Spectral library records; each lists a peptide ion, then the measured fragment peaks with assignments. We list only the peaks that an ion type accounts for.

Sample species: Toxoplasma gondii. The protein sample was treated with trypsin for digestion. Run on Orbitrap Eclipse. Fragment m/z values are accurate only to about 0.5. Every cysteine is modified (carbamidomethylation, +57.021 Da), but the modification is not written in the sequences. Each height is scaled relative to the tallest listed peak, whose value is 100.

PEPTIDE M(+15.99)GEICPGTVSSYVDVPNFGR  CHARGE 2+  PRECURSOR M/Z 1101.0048
-----
* 175.14|30 = y1
* 205.03|39 = b2
* 334.16|67 = b3
* 419.26|20 = a4
* 447.26|29 = b4
* 579.28|16 = a5
* 590.36|86 = y5
* 591.33|28 = y5 13C
* 607.16|23 = b5
* 689.42|78 = y6
* 690.41|30 = y6 13C
* 711.86|20 = y13-H2O++
* 804.51|21 = y7
* 903.54|18 = y8
* 1066.56|28 = y9
* 1240.65|63 = y11
* 1241.59|33 = y11 13C
* 1339.77|22 = y12
* 1497.84|18 = y14
* 1577.90|18 = y15-NH3
* 1594.94|100 = y15
* 1595.91|84 = y15 13C
-----
Posterior probability: 0.99